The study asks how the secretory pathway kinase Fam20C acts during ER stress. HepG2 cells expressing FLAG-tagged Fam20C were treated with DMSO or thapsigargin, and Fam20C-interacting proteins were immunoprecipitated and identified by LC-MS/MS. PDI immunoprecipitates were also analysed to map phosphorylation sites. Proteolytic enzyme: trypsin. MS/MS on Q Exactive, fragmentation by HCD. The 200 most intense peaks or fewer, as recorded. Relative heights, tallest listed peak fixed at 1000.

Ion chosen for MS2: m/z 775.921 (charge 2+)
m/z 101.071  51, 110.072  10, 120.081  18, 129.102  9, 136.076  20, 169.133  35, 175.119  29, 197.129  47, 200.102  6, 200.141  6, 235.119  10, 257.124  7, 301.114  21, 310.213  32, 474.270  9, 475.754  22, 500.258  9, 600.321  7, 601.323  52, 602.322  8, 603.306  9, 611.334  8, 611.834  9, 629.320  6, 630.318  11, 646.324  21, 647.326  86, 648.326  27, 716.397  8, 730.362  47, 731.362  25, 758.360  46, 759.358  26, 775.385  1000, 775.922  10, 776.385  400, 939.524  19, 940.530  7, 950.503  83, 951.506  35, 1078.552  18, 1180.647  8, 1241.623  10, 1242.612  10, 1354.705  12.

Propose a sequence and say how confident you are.
PVLYQPHLEALDR
Match confidence: 99%

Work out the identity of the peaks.
imm Q at 101.071, imm H at 110.072, imm Y at 136.076, a2 at 169.133, y1 at 175.119, b2 at 197.129, internal PH at 235.119, b3 at 310.213, y4 at 474.270, y8²⁺ at 475.754, b5 at 601.323, b5 13C at 602.322, y5 at 603.306, y6 at 716.397, p²⁺ at 775.922, y8 at 950.503, y8 13C at 951.506, y9 at 1078.552, y10 at 1241.623, y11 at 1354.705

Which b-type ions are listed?
b2, b3 and b5.